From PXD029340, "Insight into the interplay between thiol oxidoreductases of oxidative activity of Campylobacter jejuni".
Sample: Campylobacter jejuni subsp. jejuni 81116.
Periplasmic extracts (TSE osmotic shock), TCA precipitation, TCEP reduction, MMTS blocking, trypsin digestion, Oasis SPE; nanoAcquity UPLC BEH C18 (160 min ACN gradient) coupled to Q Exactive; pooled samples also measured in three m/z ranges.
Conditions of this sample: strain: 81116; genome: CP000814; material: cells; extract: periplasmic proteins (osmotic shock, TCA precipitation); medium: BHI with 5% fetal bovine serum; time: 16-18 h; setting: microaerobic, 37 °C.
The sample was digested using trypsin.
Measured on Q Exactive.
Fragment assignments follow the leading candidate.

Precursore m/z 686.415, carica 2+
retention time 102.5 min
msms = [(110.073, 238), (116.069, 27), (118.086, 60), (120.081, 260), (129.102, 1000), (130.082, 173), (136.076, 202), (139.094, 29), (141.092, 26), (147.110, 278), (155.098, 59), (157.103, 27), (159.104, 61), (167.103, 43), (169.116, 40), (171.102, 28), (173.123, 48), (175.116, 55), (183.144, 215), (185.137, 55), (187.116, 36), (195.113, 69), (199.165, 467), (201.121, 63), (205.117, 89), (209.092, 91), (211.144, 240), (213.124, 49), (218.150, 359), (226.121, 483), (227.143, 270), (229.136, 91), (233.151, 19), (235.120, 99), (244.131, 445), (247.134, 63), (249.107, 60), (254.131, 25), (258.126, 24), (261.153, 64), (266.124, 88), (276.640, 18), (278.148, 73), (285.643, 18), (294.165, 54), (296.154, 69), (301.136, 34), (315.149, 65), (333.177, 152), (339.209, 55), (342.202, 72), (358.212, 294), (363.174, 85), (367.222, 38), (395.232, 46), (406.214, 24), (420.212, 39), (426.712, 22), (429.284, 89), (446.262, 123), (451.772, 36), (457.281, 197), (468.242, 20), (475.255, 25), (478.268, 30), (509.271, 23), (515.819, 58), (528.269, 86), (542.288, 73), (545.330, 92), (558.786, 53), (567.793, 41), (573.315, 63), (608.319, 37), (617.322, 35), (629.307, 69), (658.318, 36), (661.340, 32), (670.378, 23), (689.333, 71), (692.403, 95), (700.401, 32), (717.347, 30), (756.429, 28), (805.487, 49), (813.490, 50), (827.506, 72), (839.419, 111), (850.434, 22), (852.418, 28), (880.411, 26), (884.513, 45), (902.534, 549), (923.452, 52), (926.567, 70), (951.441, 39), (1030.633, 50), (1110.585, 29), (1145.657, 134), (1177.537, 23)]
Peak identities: immonium F 120.081; y1-H2O+ 129.102; y2-NH3+ 201.121; y2+ 218.150; y3+ 333.177; b3+ 342.202; int. PLF 358.212; y4+ 446.262; y8++ 451.772; int. PLFV 457.281; int. FVID 475.255; y9++ 515.819; y5+ 545.330; y6+ 692.403; y7+ 805.487; b7+ 827.506; y8+ 902.534; b8+ 926.567; y9+ 1030.633; y10+ 1145.657
Interpretation: LLDKPLFVIDAK
Estimated confidence: 0.99
PTMs: none; Explained intensity: 37%